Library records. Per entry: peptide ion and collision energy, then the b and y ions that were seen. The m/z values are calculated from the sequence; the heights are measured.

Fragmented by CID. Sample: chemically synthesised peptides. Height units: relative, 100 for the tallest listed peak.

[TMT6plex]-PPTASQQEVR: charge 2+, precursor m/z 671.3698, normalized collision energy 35
274.187 49 y_2
327.223 2 b_1
330.177 1 y_5²⁺
403.230 5 y_3
424.276 2 b_2
508.262 3 y_9²⁺
525.323 17 b_3
531.289 5 y_4
596.361 33 b_4
659.347 3 y_5
683.393 13 b_5
746.379 13 y_6
811.451 23 b_6
817.416 11 y_7
918.464 6 y_8
939.510 22 b_7
1015.517 64 y_9
1068.552 100 b_8
1167.621 30 b_9

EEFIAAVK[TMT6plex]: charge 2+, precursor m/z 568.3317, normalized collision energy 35
259.092 3 b_2
365.755 4 y_5²⁺
376.276 100 y_1
406.161 10 b_3
439.289 9 y_6²⁺
475.344 59 y_2
503.810 3 y_7²⁺
519.245 17 b_4
546.381 60 y_3
590.282 17 b_5
617.418 51 y_4
661.319 30 b_6
730.502 10 y_5
760.388 41 b_7
877.571 3 y_6

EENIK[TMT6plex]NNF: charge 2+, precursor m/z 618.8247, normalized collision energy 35
259.092 2 b_2
280.129 7 y_2
373.135 6 b_3
376.219 3 y_4²⁺
394.172 15 y_3
422.242 3 b_5²⁺
479.264 6 b_6²⁺
486.219 13 b_4
489.782 15 y_6²⁺
536.285 100 b_7²⁺
554.303 5 y_7²⁺
751.430 36 y_4
843.477 16 b_5
864.514 5 y_5
957.520 10 b_6
978.557 4 y_6
1071.563 1 b_7

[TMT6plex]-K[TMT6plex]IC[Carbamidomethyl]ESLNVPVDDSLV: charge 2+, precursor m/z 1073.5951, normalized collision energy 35
587.428 6 b_1
652.376 40 b_7²⁺
700.512 4 b_2
701.910 57 b_8²⁺
744.377 32 y_7
750.436 4 b_9²⁺
799.971 13 b_10²⁺
843.446 6 y_8
857.484 39 b_11²⁺
914.998 41 b_12²⁺
957.489 4 y_9
958.514 32 b_13²⁺
989.585 9 b_4
1015.056 36 b_14²⁺
1076.617 2 b_5
1189.702 9 b_6
1303.744 23 b_7
1402.813 100 b_8
1598.934 3 b_10

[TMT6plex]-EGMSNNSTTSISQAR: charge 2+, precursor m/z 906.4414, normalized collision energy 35
359.213 49 b_1
374.215 7 y_3
416.234 33 b_2
461.247 36 y_4
532.770 1 y_10²⁺
547.275 47 b_3
574.331 15 y_5
633.308 2 y_12²⁺
634.307 25 b_4
661.363 34 y_6
727.339 1 y_14²⁺
748.350 40 b_5
762.410 31 y_7
862.393 52 b_6
863.458 43 y_8
949.425 30 b_7
950.490 50 y_9
1050.472 27 b_8
1064.533 37 y_10
1151.520 30 b_9
1178.576 39 y_11
1238.552 36 b_10
1265.608 71 y_12
1351.636 44 b_11
1396.649 20 y_13
1438.668 19 b_12
1453.670 100 y_14
1566.727 17 b_13
1637.764 44 b_14

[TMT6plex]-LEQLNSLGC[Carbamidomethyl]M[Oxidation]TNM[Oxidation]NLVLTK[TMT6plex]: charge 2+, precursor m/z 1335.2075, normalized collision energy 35
472.297 40 b_2
477.323 40 y_2
590.407 100 y_3
600.355 40 b_3
689.476 40 y_4
713.440 60 b_4
802.560 20 y_5
827.482 80 b_5
914.514 60 b_6
916.603 40 y_6
1027.599 100 b_7
1084.620 40 b_8
1177.681 20 y_8
1244.651 60 b_9
1278.729 40 y_9
1642.816 60 y_12

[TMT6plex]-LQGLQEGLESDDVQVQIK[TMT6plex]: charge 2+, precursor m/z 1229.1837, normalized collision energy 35
343.254 2 b_1
376.276 35 y_1
471.313 31 b_2
489.360 33 y_2
528.334 29 b_3
617.418 65 y_3
641.418 44 b_4
716.487 43 y_4
751.917 2 y_11²⁺
769.477 63 b_5
844.545 35 y_5
898.520 90 b_6
908.978 3 y_14²⁺
943.614 100 y_6
955.541 37 b_7
965.520 1 y_15²⁺
994.031 2 y_16²⁺
1058.060 5 y_17²⁺
1058.641 96 y_7
1068.625 55 b_8
1173.668 17 y_8
1197.668 80 b_9
1260.700 55 y_9
1284.700 16 b_10
1389.742 34 y_10
1399.727 80 b_11
1502.826 11 y_11
1514.754 84 b_12
1559.848 63 y_12
1613.822 25 b_13
1688.890 20 y_13
1741.881 23 b_14
1816.949 9 y_14
1840.949 33 b_15
1930.033 3 y_15
1969.008 15 b_16
1987.055 15 y_16

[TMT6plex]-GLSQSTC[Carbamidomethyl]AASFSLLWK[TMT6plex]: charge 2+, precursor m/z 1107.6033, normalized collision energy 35
376.276 54 y_1
400.276 17 b_2
487.308 17 b_3
562.355 100 y_2
615.366 65 b_4
626.369 2 y_9²⁺
675.439 60 y_3
702.398 32 b_5
788.523 25 y_4
803.446 29 b_6
864.453 2 y_13²⁺
875.555 56 y_5
907.969 1 y_14²⁺
963.477 46 b_7
964.511 11 y_15²⁺
1022.624 38 y_6
1034.514 90 b_8
1109.656 3 y_7
1180.693 44 y_8
1192.583 37 b_10
1251.730 35 y_9
1339.651 24 b_11
1411.760 39 y_10
1426.683 37 b_12
1512.808 32 y_11
1539.767 42 b_13
1599.840 42 y_12
1652.852 85 b_14
1727.899 13 y_13
1814.931 23 y_14
1838.931 35 b_15
1928.015 2 y_15

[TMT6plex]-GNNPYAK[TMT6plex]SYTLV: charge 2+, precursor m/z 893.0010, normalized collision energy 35
401.235 5 b_2
470.289 4 y_6²⁺
495.281 1 y_4
515.278 21 b_3
602.348 33 b_7²⁺
612.330 5 b_4
635.866 2 y_9²⁺
645.864 31 b_8²⁺
692.887 3 y_10²⁺
727.396 68 b_9²⁺
749.909 2 y_11²⁺
775.394 15 b_5
777.919 100 b_10²⁺
834.461 60 b_11²⁺
846.431 18 b_6
939.571 12 y_6
1010.608 8 y_7
1173.672 4 y_8
1203.689 3 b_7
1270.724 21 y_9
1384.767 3 y_10
1498.810 1 y_11
1554.832 1 b_10

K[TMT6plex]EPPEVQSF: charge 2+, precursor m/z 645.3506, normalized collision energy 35
253.118 3 y_2
341.210 1 b_4²⁺
381.177 10 y_3
405.732 3 b_5²⁺
455.266 10 b_6²⁺
480.245 13 y_4
487.308 59 b_2
519.295 69 b_7²⁺
562.811 100 b_8²⁺
584.361 3 b_3
609.288 4 y_5
706.341 2 y_6
803.393 48 y_7
810.456 12 b_5
909.524 24 b_6
1037.583 6 b_7

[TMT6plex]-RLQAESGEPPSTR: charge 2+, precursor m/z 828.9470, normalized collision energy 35
386.271 3 b_1
499.355 1 b_2
550.799 1 b_8²⁺
557.304 100 y_5
599.325 3 b_9²⁺
627.414 2 b_3
686.347 1 y_6
691.367 1 b_11²⁺
698.451 5 b_4
741.891 4 b_12²⁺
743.368 4 y_7
914.526 1 b_6
971.547 4 b_7
1030.480 1 y_10
1100.590 83 b_8
1271.623 5 y_12
1482.775 3 b_12

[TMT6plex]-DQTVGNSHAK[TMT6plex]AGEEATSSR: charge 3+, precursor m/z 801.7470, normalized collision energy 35
262.151 2 y_2
345.197 13 b_1
473.256 2 b_2
521.268 16 y_5
534.767 4 b_8²⁺
570.286 2 b_9²⁺
574.303 5 b_3
632.838 9 y_10²⁺
650.310 22 y_6
668.357 22 y_11²⁺
673.372 4 b_4
730.393 5 b_5
736.886 19 y_12²⁺
748.915 45 b_10²⁺
779.353 8 y_7
780.402 16 y_13²⁺
784.433 100 b_11²⁺
836.374 10 y_8
837.424 8 y_14²⁺
844.436 6 b_6
865.935 14 y_15²⁺
877.465 20 b_13²⁺
907.412 13 y_9
915.469 15 y_16²⁺
931.468 9 b_7
941.987 12 b_14²⁺
965.993 14 y_17²⁺
977.505 8 b_15²⁺
1030.022 19 y_18²⁺
1068.527 4 b_8
1071.545 1 b_17²⁺
1115.061 20 b_18²⁺
1139.564 3 b_9
1264.669 9 y_10
1335.707 1 y_11
1559.797 1 y_13

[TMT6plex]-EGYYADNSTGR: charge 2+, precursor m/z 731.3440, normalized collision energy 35
333.188 1 y_3
359.213 9 b_1
416.234 5 b_2
420.220 2 y_4
534.263 85 y_5
579.298 15 b_3
649.290 4 y_6
720.327 2 y_7
742.361 15 b_4
813.398 13 b_5
883.390 11 y_8
928.425 100 b_6
1042.468 8 b_7
1046.454 4 y_9
1103.475 21 y_10
1129.500 5 b_8
1230.548 3 b_9
1287.569 5 b_10